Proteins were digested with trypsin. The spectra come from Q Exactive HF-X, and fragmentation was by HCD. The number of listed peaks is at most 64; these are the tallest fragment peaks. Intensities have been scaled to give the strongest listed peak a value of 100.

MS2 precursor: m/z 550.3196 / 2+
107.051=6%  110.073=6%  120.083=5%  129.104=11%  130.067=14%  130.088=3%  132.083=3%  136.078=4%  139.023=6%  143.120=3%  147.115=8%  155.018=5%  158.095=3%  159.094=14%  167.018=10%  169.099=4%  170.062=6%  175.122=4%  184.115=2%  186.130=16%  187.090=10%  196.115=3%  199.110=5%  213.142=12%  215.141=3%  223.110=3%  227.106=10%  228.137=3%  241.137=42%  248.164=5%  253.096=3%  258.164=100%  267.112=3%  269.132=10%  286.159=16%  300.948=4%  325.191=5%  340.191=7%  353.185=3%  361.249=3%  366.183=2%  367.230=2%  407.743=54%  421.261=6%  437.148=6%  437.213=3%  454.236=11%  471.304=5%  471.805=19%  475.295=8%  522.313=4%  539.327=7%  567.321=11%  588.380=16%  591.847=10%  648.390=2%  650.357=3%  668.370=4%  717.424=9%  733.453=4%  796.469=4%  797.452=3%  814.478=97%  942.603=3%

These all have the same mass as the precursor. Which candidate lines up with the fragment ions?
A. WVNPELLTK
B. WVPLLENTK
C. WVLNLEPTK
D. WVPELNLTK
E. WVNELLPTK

Option D, WVPELNLTK.

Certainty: 0.99
Fragment assignments:
258.164 a2
814.478 y7
407.743 y7++
286.159 b2
588.380 y5
159.094 imm(W)
454.236 PELN internal
567.321 PELNL internal
129.104 y1-H2O
227.106 PE internal
717.424 y6
147.115 y1
475.295 y4
340.191 PEL internal
199.110 PE-CO internal
248.164 y2
668.370 PELNLT internal
796.469 y7-H2O
130.088 y1-NH3
797.452 y7-NH3
361.249 y3
228.137 LN internal
215.141 LT internal